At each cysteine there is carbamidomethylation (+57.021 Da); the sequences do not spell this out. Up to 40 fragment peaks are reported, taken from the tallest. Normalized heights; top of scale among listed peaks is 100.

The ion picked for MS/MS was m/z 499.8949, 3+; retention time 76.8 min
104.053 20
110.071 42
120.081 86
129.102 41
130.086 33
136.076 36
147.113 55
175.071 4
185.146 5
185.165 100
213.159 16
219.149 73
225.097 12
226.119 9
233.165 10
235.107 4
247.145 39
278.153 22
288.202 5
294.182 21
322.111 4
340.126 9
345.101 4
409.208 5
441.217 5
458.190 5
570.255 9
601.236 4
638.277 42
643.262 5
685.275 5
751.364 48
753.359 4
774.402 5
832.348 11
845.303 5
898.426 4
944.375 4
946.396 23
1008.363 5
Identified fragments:
147.11	y1 +K
278.15	y2 +M
441.22	y3 +Y
570.26	y4 +E
685.28	y5 +D
832.35	y6 +F
946.40	y7 +N
643.26	y10++ +DSH
213.16	b2 +LV
129.10	y1-H2O
130.09	y1-NH3
185.17	a2
225.10	int SH
340.13	int DSH
104.05	immonium M
110.07	immonium H
120.08	immonium F
136.08	immonium Y
Shortlist:
- LVDSHNFDEYMK (99%)
PTMs: none | Elemental formula: C66H96N16O22S | Precursor error: +1.5 ppm | Cleavages seen: 8 of 11 | Organism: Taeniopygia guttata | Residues the ladder does not order: L1-V2, D3-H5
Likely interfering peptide: VFIGGDDFK [z=2] - b2 247.15, y2 294.18, y3 409.21, y6 638.28, y7 751.36, y8 898.43

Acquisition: Sample: Taeniopygia guttata. Experimental condition: run type: fraction series; extract: RIPA buffer protein extract, SDS-PAGE in-gel tryptic digest. The protease used was trypsin. Fragmentation by HCD; spectra measured on Q Exactive.